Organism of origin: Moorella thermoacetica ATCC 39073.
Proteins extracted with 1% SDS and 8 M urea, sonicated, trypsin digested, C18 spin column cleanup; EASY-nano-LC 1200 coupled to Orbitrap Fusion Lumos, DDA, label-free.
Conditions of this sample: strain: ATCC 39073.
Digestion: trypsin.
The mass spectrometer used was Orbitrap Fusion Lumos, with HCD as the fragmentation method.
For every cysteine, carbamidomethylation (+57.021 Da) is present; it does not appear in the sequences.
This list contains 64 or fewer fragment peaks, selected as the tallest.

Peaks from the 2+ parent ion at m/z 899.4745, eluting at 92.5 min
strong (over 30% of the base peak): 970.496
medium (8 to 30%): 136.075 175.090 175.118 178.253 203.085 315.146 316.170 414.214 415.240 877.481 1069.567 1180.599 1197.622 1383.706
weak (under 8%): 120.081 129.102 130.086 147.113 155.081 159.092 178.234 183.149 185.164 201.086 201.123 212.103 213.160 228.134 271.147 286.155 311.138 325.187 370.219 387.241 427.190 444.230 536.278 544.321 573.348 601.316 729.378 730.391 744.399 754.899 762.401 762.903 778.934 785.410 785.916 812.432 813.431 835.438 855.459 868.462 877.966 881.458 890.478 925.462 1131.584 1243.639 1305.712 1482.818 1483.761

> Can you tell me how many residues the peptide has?
Its length is 17 residues.

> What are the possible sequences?
AMIVWQVPEAEVAAAGR
Probability: 99%
Other contenders: nothing close

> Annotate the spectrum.
| m/z | ion |
|---|---|
| 175.118 | y1 +R |
| 544.321 | y6 |
| 744.399 | y8 +AE |
| 970.496 | y10 +PE |
| 1069.567 | y11 +V |
| 1197.622 | y12 +Q |
| 1383.706 | y13 +W |
| 203.085 | b2 +AM |
| 316.170 | b3 +I |
| 415.240 | b4 +V |
| 601.316 | b5 +W |
| 729.378 | b6 +Q |
| 286.155 | y3-NH3 |
| 1180.599 | y12-NH3 |
| 175.090 | a2 |
| 387.241 | a4 |
| 185.164 | IV-CO internal |
| 201.086 | EA internal |
| 213.160 | IV internal |
| 228.134 | QV internal |
| 315.146 | WQ internal |
| 325.187 | QVP internal |
| 414.214 | VWQ internal |
| 159.092 | imm. W |

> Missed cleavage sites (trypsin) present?
It has none.

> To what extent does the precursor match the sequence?
The theoretical value, m/z 899.4694, yields a relative error of +5.6 ppm.

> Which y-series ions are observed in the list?
y1, y6, y8, y10, y11, y12 and y13.